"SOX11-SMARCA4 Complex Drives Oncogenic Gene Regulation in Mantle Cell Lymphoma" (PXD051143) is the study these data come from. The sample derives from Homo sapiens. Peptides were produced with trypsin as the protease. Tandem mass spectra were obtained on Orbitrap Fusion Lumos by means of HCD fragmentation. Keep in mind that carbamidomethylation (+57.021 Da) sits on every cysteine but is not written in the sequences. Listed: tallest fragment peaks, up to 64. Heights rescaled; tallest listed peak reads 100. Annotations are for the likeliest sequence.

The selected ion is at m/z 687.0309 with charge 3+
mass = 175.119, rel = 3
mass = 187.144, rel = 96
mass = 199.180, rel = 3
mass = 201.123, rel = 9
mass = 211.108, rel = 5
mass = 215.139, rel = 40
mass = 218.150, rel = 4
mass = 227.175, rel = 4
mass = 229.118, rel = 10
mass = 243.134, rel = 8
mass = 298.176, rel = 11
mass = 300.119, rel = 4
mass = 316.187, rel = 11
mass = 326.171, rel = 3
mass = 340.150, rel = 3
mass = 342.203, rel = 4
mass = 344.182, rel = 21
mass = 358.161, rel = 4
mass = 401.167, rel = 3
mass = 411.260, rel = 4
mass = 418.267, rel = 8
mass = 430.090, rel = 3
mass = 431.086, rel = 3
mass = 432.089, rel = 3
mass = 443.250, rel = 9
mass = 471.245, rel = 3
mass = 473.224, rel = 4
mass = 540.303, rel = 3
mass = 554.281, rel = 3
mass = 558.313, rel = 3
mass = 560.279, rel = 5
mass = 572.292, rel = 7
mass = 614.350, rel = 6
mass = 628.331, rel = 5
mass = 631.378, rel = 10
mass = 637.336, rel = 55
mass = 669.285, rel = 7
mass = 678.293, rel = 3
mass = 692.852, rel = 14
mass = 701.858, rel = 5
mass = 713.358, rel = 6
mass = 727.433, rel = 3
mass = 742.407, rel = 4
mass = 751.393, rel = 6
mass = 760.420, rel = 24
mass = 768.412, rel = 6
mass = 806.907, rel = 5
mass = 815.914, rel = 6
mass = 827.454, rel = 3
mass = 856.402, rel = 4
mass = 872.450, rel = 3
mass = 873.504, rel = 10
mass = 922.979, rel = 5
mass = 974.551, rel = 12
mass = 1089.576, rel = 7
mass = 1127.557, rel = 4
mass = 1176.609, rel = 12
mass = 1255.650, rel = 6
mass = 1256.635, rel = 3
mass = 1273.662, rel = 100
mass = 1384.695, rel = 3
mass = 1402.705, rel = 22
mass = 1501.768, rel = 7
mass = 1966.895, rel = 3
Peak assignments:
a2 187.144
y2-NH3 201.123
int. EV-H2O 211.108
b2 215.139
y2 218.150
int. EV 229.118
int. LE 243.134
b3-H2O 298.176
int. PSD 300.119
b3 316.187
int. VEP 326.171
int. EVE-H2O 340.150
int. LEV 342.203
int. TLE 344.182
int. EVE 358.161
int. PSDT 401.167
b4-H2O 411.260
y3 418.267
int. TLEV 443.250
int. LEVE 471.245
b5-H2O 540.303
b5 558.313
y5-NH3 614.350
y11-H2O++ 628.331
y5 631.378
y11++ 637.336
y12-H2O++ 692.852
y12++ 701.858
y6-H2O 742.407
y13++ 751.393
y6 760.420
b7-H2O 768.412
y14-H2O++ 806.907
y14++ 815.914
y15++ 872.450
y7 873.504
y16++ 922.979
y8 974.551
y9 1089.576
y10 1176.609
y11-H2O 1255.650
y11-NH3 1256.635
y11 1273.662
y12-H2O 1384.695
y12 1402.705
y13 1501.768
Sequence: TITLEVEPSDTIENVK[+72.0211]AK, probability 0.30 or another sequence or form, probability 0.70
Measured neutral mass: 2058.071 Da